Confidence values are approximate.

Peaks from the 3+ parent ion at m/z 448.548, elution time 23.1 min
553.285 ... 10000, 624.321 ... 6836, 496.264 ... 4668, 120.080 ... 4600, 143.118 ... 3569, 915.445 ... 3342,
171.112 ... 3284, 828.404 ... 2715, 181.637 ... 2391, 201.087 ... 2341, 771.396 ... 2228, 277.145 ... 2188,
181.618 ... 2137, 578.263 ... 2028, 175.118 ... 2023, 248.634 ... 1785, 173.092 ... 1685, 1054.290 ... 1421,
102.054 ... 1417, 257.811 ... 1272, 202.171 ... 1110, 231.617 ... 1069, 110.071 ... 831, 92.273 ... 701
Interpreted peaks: {"y(1) +R": 175.118, "y(4) +PSH": 496.264, "y(4)++": 248.634, "y(5) +G": 553.285, "y(5)++": 277.145, "y(6) +A": 624.321, "y(7) +F": 771.396, "y(8) +G": 828.404, "y(9) +S": 915.445, "b(2) +VA": 171.112, "y(11)-H2O++": 578.263, "a(2)": 143.118, "internal-AE-CO": 173.092, "internal-AE": 201.087, "E immonium": 102.054, "H immonium": 110.071, "F immonium": 120.080}
Call: VAEESGFAGPSHR
Posterior probability: 99%
Mods: none | Molecular formula: C57H86N18O20 | Monoisotopic mass: 1342.6266 Da | Share of listed intensity explained: 85% | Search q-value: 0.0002 | Neutral mass: 1342.622 Da | Order not shown by the fragments: V1-A2, P10-H12

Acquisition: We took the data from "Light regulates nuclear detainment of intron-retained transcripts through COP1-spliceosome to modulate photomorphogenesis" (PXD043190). Species of origin: Arabidopsis thaliana. Proteins were digested with trypsin. Acquisition details: instrument Orbitrap Fusion, fragmentation HCD.